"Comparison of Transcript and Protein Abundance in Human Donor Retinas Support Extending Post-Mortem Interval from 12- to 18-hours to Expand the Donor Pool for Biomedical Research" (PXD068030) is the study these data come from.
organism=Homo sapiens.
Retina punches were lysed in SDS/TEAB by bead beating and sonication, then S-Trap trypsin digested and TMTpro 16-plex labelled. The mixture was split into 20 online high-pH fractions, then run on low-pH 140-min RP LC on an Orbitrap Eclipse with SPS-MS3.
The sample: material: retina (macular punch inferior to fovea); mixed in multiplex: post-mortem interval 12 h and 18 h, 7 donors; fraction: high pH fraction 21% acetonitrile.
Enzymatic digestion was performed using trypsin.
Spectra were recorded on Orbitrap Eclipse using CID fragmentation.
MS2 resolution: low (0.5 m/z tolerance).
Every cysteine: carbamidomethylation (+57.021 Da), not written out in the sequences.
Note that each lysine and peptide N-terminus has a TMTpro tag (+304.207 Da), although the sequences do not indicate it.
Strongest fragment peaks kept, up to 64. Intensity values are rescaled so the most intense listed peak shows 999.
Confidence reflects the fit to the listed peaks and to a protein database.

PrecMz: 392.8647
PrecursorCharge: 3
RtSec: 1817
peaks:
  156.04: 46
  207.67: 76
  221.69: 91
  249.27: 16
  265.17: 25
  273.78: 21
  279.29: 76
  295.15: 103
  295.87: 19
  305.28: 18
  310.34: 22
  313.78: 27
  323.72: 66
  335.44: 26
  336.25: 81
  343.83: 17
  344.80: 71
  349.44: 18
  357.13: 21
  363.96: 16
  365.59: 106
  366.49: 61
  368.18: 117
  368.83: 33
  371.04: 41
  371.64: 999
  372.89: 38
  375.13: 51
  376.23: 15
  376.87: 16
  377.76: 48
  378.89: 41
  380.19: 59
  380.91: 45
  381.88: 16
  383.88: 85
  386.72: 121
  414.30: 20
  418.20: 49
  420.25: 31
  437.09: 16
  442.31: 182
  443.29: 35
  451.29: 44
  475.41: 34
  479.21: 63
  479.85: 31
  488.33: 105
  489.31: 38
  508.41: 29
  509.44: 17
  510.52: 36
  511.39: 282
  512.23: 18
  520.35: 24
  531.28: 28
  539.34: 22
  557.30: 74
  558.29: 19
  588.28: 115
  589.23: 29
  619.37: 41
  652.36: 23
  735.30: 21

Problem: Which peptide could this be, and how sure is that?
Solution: HM(ox)GLFDH, good, 95%

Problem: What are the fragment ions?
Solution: 156.04 = y(1); 221.69 = b(1) 2+; 368.18 = y(6) 2+; 371.64 = b(4)-H2O 2+; 414.30 = a(1); 418.20 = y(3); 442.31 = b(1); 443.29 = b(1) iso1; 511.39 = b(6) 2+; 531.28 = y(4); 588.28 = y(5); 735.30 = y(6)

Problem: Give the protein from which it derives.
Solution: Isocitrate dehydrogenase [NAD] subunit alpha, mitochondrial (IDH3A, P50213), residues 317 to 323.

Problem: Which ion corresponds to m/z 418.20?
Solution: The peak at m/z 418.20 is y(3): the last 3 residues (FDH), charge 1+.

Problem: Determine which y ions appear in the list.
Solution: y1, y3, y4, y5 and y6.